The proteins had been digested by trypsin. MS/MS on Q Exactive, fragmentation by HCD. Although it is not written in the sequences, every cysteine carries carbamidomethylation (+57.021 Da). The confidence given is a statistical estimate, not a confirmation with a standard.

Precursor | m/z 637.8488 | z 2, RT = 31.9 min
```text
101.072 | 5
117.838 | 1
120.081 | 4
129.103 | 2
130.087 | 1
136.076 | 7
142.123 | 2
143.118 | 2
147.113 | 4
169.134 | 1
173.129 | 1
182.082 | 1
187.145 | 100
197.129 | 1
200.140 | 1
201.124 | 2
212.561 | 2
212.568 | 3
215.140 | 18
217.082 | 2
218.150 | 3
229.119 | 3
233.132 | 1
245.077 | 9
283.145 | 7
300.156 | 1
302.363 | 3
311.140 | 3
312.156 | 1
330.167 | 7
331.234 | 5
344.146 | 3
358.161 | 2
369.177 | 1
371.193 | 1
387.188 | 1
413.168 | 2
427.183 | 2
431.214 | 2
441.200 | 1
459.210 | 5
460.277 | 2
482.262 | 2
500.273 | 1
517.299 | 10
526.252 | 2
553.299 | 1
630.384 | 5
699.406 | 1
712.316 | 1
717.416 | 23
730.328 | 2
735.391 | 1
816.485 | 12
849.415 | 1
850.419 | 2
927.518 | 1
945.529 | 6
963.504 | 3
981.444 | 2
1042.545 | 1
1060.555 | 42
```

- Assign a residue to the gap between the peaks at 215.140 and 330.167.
  Gap of 115.027 observed, consistent with residue mass 115.027 for aspartate (D).

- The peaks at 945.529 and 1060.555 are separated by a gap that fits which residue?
  Gap: 115.026 | Match: aspartate (D) | Residue mass: 115.027

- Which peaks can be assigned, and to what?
  y1 +K at 147.113 | y2 +A at 218.150 | y3 +L at 331.234 | y4 +E at 460.277 | y5 +G at 517.299 | y6 +L at 630.384 | y7 +S at 717.416 | y8 +V at 816.485 | y9 +E at 945.529 | y10 +D at 1060.555 | b2 +TI at 215.140 | b3 +D at 330.167 | b4 +E at 459.210 | y1-H2O at 129.103 | y1-NH3 at 130.087 | y2-H2O at 200.140 | y2-NH3 at 201.124 | y5-NH3 at 500.273 | y7-H2O at 699.406 | y9-H2O at 927.518 | y10-H2O at 1042.545 | b2-H2O at 197.129 | b3-H2O at 312.156 | b4-H2O at 441.200 | a2 at 187.145 | a4 at 431.214 | int DE-CO at 217.082 | int ID at 229.119 | int DE at 245.077 | int LGE at 300.156 | int DEV at 344.146 | int IDE at 358.161 | int GELA at 371.193 | int SLGE at 387.188

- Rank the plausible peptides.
  TIDEVSLGELAK
Confidence in the match: 0.99